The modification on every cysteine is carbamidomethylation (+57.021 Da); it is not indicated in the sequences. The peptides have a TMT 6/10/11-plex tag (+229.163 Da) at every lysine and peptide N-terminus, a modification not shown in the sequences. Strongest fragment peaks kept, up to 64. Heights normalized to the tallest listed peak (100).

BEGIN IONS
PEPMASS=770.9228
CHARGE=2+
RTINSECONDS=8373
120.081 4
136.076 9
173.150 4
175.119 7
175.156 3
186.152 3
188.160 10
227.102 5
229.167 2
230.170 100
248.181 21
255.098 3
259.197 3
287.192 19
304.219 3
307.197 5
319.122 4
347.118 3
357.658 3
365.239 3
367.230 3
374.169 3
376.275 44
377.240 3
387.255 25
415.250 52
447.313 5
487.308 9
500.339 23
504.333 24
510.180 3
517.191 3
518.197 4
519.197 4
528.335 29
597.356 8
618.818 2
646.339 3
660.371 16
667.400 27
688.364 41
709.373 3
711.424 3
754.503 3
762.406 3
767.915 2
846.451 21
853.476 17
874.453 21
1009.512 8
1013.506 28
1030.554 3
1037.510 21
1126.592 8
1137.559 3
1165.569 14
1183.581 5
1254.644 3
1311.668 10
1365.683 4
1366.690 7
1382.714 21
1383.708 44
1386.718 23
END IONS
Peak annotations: [(376.275, "y1 +K"), (504.333, "y2 +Q"), (667.400, "y3 +Y"), (853.476, "y4 +W"), (1013.506, "y5 +C"), (1126.592, "y6 +I"), (1254.644, "y7 +Q"), (287.192, "b1 +G"), (415.250, "b2 +Q"), (528.335, "b3 +I"), (688.364, "b4 +C"), (874.453, "b5 +W"), (1037.510, "b6 +Y"), (1165.569, "b7 +Q"), (487.308, "y2-NH3"), (259.197, "a1"), (387.255, "a2"), (500.339, "a3"), (660.371, "a4"), (846.451, "a5"), (1009.512, "a6"), (762.406, "prec-NH3++"), (319.122, "internal CW-CO"), (347.118, "internal CW"), (510.180, "internal CWY"), (136.076, "Y immonium"), (230.170, "whole tag")]
Best candidate: GQICWYQK
Estimated probability: 99%
Mods: only the fixed ones | Elemental formula: C65[13C]8H111N15[15N]2O17S | Calculated mass: 1539.8274 Da | Share of listed intensity explained: 70% | Cleavages seen: 7 of 7 | Protein match: Farnesyl pyrophosphate synthase (FDPS, P14324) | Protein's organism: Homo sapiens | Neutral mass: 1539.831 Da

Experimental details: This sample is of Homo sapiens origin. The sample: material: lung tissue; clinical group: never-smoker lung adenocarcinoma without EGFR or ALK alteration; extract: tryptic peptides, high-pH reversed-phase fraction, global proteome; fraction: 17. The protein sample was treated with trypsin for digestion. Instrument: Q Exactive; fragmentation: HCD.